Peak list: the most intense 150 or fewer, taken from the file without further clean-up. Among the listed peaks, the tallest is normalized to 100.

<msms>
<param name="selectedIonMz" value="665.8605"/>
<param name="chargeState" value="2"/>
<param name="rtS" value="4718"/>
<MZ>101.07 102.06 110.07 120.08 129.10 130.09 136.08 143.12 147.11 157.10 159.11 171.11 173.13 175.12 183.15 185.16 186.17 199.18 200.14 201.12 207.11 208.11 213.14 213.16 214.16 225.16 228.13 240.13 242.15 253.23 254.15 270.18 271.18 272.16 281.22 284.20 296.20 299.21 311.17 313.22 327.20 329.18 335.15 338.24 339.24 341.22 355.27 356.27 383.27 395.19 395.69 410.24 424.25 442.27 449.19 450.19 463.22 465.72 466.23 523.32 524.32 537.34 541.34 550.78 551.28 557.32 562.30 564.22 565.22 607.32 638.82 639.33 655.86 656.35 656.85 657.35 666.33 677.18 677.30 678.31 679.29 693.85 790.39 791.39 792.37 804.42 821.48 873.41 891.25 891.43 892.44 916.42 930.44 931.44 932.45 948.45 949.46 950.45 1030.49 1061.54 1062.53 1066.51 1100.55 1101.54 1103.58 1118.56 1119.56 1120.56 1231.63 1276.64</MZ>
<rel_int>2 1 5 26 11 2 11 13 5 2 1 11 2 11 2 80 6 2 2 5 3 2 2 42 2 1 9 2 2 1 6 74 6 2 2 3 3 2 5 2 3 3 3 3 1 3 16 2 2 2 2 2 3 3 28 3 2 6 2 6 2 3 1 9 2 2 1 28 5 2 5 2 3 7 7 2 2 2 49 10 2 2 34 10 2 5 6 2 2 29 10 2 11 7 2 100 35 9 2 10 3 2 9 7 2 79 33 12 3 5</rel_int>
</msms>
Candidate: VLGLGTLLDNC[+57.0215]R
Match probability: 0.99
Elemental formula: C56H99N17O18S
Calculated mass: 1329.7075 Da
Mass error: -0.8 ppm
Cleavages seen: 10 of 11
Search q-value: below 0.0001
Precursor neutral mass: 1329.706 Da
Peak annotations: 175.12 [y1], 335.15 [y2], 449.19 [y3], 564.22 [y4], 677.30 [y5], 790.39 [y6], 891.43 [y7], 948.45 [y8], 1061.54 [y9], 1118.56 [y10], 213.16 [b2], 270.18 [b3], 383.27 [b4], 541.34 [b6], 873.41 [y7-H2O], 930.44 [y8-H2O], 465.72 [y8-H2O++], 1100.55 [y10-H2O], 1101.54 [y10-NH3], 550.78 [y10-H2O++], 607.32 [y11-H2O++], 523.32 [b6-H2O], 185.16 [a2], 355.27 [a4], 656.85 [prec-H2O++], 143.12 [LG-CO internal], 171.11 [LG internal], 228.13 [GLG internal], 254.15 [LGT-H2O internal], 272.16 [LGT internal], 284.20 [LGL internal], 329.18 [GLGT internal], 341.22 [LGLG internal], 186.17 [a2 iso1], 214.16 [b2 iso1], 271.18 [b3 iso1], 356.27 [a4 iso1], 450.19 [y3 iso1], 466.23 [y8-H2O++ iso1], 524.32 [b6-H2O iso1], 565.22 [y4 iso1], 657.35 [prec-H2O++ iso1], 678.31 [y5 iso1], 791.39 [y6 iso1], 892.44 [y7 iso1], 931.44 [y8-H2O iso1], 932.45 [y8-H2O iso2], 949.46 [y8 iso1], 1119.56 [y10 iso1], 1120.56 [y10 iso2]

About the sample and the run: Origin (species): Nasonia vitripennis. Enzymatic digestion was performed using trypsin. Source instrument: Q Exactive HF.